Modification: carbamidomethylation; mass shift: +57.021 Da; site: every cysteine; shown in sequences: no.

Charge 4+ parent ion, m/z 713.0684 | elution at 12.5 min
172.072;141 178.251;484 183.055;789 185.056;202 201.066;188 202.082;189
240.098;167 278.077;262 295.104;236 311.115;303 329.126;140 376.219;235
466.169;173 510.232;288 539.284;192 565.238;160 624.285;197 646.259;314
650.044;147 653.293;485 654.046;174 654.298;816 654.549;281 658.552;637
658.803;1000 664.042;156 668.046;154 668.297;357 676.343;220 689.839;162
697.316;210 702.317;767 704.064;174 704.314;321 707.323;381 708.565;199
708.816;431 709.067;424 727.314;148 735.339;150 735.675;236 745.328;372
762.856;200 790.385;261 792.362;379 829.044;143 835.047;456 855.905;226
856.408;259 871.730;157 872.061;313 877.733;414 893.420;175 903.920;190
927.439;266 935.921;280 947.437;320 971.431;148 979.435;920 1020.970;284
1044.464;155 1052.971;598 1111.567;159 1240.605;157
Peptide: W[Dioxidation]QQGNVFSCSVM[Oxidation]HEALHNHYTQK
Estimated probability: 80%
Labelled peaks:
  172.072 internal GN
  329.126 b2-H2O
  376.219 y3
  539.284 y4
  624.285 y15 3+
  646.259 b5
  653.293 y16 3+
  658.552 y22 4+
  658.803 y22 4+ M+1
  676.343 y5
  702.317 y17 3+
  708.565 precursor-H2O 4+
  708.816 precursor-NH3 4+
  709.067 precursor-NH3 4+ M+1
  727.314 b6-H2O
  735.339 y18 3+
  735.675 y18 3+ M+1
  745.328 b6
  762.856 y12 2+
  790.385 y6
  792.362 y20 3+
  835.047 y21 3+
  855.905 y14 2+
  856.408 y14 2+ M+1
  877.733 y22 3+
  903.920 y15-CH4SO 2+
  927.439 y7
  935.921 y15 2+
  979.435 b8
  1020.970 y17-CH4SO 2+
  1044.464 y17-NH3 2+
  1052.971 y17 2+
  1111.567 y9
  1240.605 y10

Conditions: The sample derives from Homo sapiens. The sample: material: blood plasma IgG; clinical group: healthy control. Digestion protease: trypsin. Fragmentation was carried out by HCD, with Orbitrap Fusion Lumos as the instrument.